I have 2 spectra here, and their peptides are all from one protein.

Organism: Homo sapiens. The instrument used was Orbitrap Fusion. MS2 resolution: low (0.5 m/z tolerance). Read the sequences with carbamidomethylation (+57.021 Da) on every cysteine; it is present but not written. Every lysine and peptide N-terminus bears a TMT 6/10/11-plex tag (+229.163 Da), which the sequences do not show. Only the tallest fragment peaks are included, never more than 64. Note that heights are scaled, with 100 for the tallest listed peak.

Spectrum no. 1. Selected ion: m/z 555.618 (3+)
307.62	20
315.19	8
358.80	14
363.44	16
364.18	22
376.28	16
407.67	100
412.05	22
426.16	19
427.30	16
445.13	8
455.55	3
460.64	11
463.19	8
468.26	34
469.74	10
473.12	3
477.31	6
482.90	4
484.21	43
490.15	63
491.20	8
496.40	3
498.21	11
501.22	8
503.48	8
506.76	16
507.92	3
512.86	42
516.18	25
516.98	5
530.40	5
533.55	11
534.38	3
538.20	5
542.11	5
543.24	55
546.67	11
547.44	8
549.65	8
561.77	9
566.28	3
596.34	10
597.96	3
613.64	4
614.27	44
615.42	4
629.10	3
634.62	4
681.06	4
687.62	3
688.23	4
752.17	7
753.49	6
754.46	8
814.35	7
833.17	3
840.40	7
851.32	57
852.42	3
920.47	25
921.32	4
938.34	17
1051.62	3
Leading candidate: LQGS(+79.97)GVSLAS(+79.97)K (confident)
Annotation:
307.62,y3²⁺
358.80,y5-H3PO4²⁺
364.18,y4²⁺
376.28,y1
407.67,y5²⁺
426.16,b6²⁺
469.74,b7²⁺
512.86,b9-H3PO4²⁺
543.24,y2
549.65,parent-H2O³⁺
561.77,b9²⁺
596.34,b10-H3PO4²⁺ or y3-H2O
597.96,y9²⁺
614.27,y3
615.42,y3 iso1
753.49,b6-H3PO4
814.35,y5
840.40,b7-H3PO4
851.32,b6
852.42,b6 iso1
938.34,b7
1051.62,b8

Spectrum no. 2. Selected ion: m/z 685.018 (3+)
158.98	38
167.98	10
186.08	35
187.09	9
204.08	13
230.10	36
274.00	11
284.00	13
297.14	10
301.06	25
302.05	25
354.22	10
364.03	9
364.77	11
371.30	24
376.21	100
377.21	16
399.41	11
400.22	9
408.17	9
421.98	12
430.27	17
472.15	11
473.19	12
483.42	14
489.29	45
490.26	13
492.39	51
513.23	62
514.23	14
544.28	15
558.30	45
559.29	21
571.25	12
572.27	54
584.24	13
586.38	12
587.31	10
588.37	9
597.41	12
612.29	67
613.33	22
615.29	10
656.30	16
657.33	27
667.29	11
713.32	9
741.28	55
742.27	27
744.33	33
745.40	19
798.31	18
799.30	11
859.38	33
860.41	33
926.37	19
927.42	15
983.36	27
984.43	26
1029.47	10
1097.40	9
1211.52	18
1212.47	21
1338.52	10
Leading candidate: APDVEGQGLDWS(+79.97)LK (confident)
Annotation:
158.98,immonium W
301.06,b1
371.30,b5²⁺
376.21,y1
377.21,y1 iso1
430.27,y5-H3PO4²⁺
483.42,b8-H2O²⁺
489.29,y2
490.26,y2 iso1
492.39,b8²⁺
513.23,b3
514.23,b3 iso1
558.30,y3-H3PO4
559.29,y3-H3PO4 iso1
597.41,b10-H2O²⁺
612.29,b4
613.33,b4 iso1
656.30,y3
741.28,b5
742.27,b5 iso1
744.33,y4-H3PO4
745.40,y4-H3PO4 iso1
798.31,b6
799.30,b6 iso1
859.38,y5-H3PO4
926.37,b7
983.36,b8
1211.52,b10

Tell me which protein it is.
Neuroblast differentiation-associated protein AHNAK (AHNAK, Q09666).